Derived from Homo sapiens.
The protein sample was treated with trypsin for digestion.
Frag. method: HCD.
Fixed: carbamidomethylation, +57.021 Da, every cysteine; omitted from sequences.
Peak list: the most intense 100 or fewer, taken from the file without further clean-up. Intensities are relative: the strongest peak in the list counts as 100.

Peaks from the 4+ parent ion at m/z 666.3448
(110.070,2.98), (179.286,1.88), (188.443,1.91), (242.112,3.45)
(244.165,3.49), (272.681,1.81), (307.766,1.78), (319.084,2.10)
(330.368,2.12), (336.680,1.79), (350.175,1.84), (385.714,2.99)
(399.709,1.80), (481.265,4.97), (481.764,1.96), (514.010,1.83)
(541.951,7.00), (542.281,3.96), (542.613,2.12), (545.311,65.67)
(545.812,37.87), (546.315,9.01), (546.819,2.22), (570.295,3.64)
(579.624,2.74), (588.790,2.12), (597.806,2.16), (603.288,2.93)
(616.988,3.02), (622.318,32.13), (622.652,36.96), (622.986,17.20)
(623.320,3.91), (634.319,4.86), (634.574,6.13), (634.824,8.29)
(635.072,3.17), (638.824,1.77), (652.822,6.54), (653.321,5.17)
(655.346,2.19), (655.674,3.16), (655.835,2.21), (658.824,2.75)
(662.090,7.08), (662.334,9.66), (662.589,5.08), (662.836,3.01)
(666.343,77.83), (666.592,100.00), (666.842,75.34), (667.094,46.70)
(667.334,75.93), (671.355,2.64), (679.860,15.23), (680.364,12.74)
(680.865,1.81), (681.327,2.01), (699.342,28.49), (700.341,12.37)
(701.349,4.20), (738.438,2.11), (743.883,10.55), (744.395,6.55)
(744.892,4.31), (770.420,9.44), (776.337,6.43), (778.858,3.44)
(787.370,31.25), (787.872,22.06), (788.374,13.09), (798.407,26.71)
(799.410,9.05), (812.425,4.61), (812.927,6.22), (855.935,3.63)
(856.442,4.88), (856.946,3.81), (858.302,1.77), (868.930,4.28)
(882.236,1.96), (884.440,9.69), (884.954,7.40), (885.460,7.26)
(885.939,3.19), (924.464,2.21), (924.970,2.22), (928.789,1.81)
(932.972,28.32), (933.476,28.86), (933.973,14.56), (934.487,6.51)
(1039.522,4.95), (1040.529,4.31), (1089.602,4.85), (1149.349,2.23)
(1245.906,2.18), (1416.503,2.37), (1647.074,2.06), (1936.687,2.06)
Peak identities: 110.070 -> imm. H, 242.112 -> internal PGS, 350.175 -> b_7²⁺, 399.709 -> b_8²⁺, 541.951 -> y_13³⁺, 542.281 -> y_13³⁺+i, 542.613 -> y_13³⁺+2i, 545.311 -> y_8²⁺, 545.812 -> y_8²⁺+i, 546.315 -> y_8²⁺+2i, 546.819 -> y_8²⁺+3i, 570.295 -> b_6, 588.790 -> b_12²⁺, 622.318 -> y_16³⁺, 622.652 -> y_16³⁺+i, 622.986 -> y_16³⁺+2i, 623.320 -> y_16³⁺+3i, 652.822 -> b_13²⁺, 653.321 -> b_13²⁺+i, 655.346 -> y_17³⁺, 662.090 -> precursor-NH3⁴⁺, 662.334 -> precursor-NH3⁴⁺+i, 662.589 -> precursor-NH3⁴⁺+2i, 662.836 -> precursor-NH3⁴⁺+3i, 666.343 -> precursor⁴⁺, 666.592 -> precursor⁴⁺+i, 666.842 -> precursor⁴⁺+2i, 667.094 -> precursor⁴⁺+3i, 671.355 -> y_11-NH3²⁺, 679.860 -> y_11²⁺, 680.364 -> y_11²⁺+i, 680.865 -> y_11²⁺+2i, 681.327 -> b_14²⁺, 699.342 -> b_7, 700.341 -> b_7+i, 701.349 -> b_7+2i, 743.883 -> y_12²⁺, 778.858 -> b_16-NH3²⁺, 787.370 -> b_16²⁺, 787.872 -> b_16²⁺+i, 788.374 -> b_16²⁺+2i, 798.407 -> b_8, 799.410 -> b_8+i, 812.425 -> y_13²⁺, 812.927 -> y_13²⁺+i, 855.935 -> y_14²⁺, 856.442 -> y_14²⁺+i, 856.946 -> y_14²⁺+2i, 884.440 -> y_15²⁺, 924.464 -> y_16-NH3²⁺, 924.970 -> y_16-NH3²⁺+i, 932.972 -> y_16²⁺, 933.476 -> y_16²⁺+i, 933.973 -> y_16²⁺+2i, 1039.522 -> b_11, 1040.529 -> b_11+i, 1089.602 -> y_8
Sequence: ERGLGGEVPGSHQGPDPYRQLREK (fairly high)
Modifications: none; Chemical formula: C113H180N38O37; Calculated monoisotopic mass: 2661.3372 Da; Bond coverage: 10 of 23; Protein match: Transmembrane protein 205 (TMEM205, Q6UW68); Residues: 123-146; Taxon: Homo sapiens; Measured neutral mass: 2661.350 Da; Order taken from the database: E1-G6, P15-D16, P17-K24